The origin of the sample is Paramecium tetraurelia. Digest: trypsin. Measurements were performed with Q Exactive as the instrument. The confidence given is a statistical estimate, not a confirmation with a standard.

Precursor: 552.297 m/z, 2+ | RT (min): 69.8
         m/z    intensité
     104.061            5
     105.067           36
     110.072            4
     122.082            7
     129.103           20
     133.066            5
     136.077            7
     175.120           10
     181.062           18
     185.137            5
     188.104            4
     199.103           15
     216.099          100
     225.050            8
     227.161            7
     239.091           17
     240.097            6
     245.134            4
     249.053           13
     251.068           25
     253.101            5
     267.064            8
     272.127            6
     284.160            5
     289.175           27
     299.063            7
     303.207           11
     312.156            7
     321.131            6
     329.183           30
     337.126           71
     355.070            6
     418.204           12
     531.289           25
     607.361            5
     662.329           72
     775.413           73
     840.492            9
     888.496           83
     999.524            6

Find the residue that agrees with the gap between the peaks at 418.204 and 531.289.
A gap of 113.085 fits leucine or isoleucine (L/I), residue mass 113.084.

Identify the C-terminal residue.
Arginine, written R.

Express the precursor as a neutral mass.
From (m/z − 1.00728) × 2 we get 1102.579 Da.

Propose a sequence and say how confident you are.
SQLLMIENR
Estimated probability: 0.99
Other candidates: none

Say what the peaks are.
216.099 -> b2; 888.496 -> y7; 775.413 -> y6; 662.329 -> y5; 329.183 -> b3; 531.289 -> y4; 418.204 -> y3; 175.120 -> y1; 312.156 -> b3-17; 999.524 -> y8-17; 188.104 -> a2; 245.134 -> internal LM

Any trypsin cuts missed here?
No site was missed.

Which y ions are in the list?
y1, y3, y4, y5, y6 and y7.

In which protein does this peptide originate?
Uncharacterized protein (GSPATT00010783001, A0CUZ8), residues 488 to 496.

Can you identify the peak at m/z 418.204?
m/z 418.204 is due to y3, that is, the last 3 residues (ENR), charge 1+.